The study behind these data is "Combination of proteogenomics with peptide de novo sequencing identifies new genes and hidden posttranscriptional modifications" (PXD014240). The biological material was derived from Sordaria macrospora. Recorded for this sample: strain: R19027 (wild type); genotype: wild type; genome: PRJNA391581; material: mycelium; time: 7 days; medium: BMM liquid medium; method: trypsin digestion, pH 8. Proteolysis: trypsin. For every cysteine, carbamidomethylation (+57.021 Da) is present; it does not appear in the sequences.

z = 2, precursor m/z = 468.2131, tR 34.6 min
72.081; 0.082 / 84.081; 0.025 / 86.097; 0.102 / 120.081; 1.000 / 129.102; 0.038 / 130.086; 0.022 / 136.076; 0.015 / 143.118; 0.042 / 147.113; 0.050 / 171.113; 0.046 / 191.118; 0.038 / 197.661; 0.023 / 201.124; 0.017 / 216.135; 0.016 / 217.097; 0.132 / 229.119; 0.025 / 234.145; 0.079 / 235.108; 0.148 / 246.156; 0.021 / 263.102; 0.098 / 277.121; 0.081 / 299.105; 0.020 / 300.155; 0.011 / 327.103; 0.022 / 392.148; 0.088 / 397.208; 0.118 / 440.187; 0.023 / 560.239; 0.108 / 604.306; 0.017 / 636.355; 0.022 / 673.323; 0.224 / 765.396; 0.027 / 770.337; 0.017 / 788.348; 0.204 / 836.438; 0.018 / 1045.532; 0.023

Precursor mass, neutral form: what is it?
The calculation (m/z − 1.00728) × 2 returns 934.412 Da.

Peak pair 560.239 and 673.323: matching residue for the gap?
Difference 113.084, in line with leucine or isoleucine (L/I) (residue mass 113.084).

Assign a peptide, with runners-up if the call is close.
FDLM[+31.9898]YSK (90%)

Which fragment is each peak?
ion	m/z
immonium K-NH3	84.081
immonium L/I	86.097
immonium F	120.081
y1-H2O	129.102
y1-NH3	130.086
immonium Y	136.076
y1	147.113
DL-CO internal	201.124
y2-H2O	216.135
DL internal	229.119
y2	234.145
a2	235.108
b2	263.102
LM[+31.9898] internal	277.121
M[+31.9898]Y-CO internal	299.105
M[+31.9898]Y internal	327.103
DLM[+31.9898] internal	392.148
y3	397.208
LM[+31.9898]Y internal	440.187
y4	560.239
y5	673.323
y6-H2O	770.337
y6	788.348